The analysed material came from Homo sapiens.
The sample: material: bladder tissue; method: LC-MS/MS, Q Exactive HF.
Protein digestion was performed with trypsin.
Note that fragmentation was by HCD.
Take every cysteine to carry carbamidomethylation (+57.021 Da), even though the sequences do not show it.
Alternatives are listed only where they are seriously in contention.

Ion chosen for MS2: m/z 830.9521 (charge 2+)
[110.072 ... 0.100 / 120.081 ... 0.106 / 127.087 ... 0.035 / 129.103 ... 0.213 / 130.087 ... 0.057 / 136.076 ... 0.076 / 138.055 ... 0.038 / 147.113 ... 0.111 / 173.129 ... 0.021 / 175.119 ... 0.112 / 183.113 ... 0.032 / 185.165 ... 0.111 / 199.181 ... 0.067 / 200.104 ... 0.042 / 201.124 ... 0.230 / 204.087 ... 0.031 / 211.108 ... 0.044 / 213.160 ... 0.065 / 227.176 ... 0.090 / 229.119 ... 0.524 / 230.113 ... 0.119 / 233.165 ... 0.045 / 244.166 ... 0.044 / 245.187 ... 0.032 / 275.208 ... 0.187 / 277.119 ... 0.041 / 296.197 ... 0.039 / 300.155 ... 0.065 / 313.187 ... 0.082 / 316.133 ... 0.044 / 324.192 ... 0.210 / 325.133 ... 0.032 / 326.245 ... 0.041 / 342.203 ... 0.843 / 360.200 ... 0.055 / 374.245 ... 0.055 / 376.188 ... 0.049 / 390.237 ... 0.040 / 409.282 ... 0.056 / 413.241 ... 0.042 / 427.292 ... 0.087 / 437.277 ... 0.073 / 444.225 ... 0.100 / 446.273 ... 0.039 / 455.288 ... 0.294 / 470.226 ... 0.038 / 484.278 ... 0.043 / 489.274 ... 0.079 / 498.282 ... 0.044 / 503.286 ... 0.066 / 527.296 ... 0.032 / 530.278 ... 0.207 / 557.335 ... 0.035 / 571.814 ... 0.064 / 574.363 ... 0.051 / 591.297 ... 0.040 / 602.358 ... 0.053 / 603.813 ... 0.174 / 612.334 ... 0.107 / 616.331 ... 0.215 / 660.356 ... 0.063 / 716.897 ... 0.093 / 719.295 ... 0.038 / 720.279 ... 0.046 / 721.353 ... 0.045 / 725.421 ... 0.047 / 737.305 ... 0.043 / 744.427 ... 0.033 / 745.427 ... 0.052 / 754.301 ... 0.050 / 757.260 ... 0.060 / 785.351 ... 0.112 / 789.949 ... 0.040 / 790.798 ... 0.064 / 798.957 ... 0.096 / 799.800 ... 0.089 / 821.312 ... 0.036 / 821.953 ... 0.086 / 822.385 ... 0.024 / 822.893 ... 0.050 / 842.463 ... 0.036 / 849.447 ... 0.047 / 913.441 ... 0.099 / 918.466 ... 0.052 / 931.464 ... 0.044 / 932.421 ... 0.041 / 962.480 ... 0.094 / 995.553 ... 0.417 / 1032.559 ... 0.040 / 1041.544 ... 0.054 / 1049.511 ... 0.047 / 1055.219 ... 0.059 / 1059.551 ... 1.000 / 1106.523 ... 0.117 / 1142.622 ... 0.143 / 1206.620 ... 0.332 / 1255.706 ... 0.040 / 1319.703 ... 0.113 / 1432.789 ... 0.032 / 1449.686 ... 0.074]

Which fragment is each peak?
147.11 is y1, 275.21 is y2, 390.24 is y3, 616.33 is y5, 744.43 is y6, 1059.55 is y9, 530.28 is y9²⁺, 1206.62 is y10, 603.81 is y10²⁺, 1319.70 is y11, 660.36 is y11²⁺, 1432.79 is y12, 716.90 is y12²⁺, 229.12 is b2, 342.20 is b3, 455.29 is b4, 602.36 is b5, 1142.62 is b10, 571.81 is b10²⁺, 129.10 is y1-H2O, 130.09 is y1-NH3, 995.55 is y9-CH4SO, 1041.54 is y9-H2O, 498.28 is y9-CH4SO²⁺, 1255.71 is y11-CH4SO, 211.11 is b2-H2O, 324.19 is b3-H2O, 437.28 is b4-H2O, 201.12 is a2, 427.29 is a4, 574.36 is a5, 798.96 is p-CH4SO²⁺, 821.95 is p-H2O²⁺, 185.17 is internal VL-CO, 199.18 is internal LL-CO, 213.16 is internal VL, 227.18 is internal LL, 316.13 is internal PAM[Oxidation], 326.25 is internal VLL, 374.25 is internal LLF, 444.23 is internal PAM[Oxidation]K, 470.23 is internal KPED, 120.08 is imm(F)

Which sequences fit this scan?
EVLLFPAM[Oxidation]KPEDKK 99%

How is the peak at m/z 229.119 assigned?
The ion b2 accounts for m/z 229.119: the first 2 residues (EV), charge 1+.

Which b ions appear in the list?
b2, b3, b4, b5 and b10.

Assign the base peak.
The m/z 1059.551 peak is y9, meaning the last 9 residues (PAMKPEDKK), charge 1+.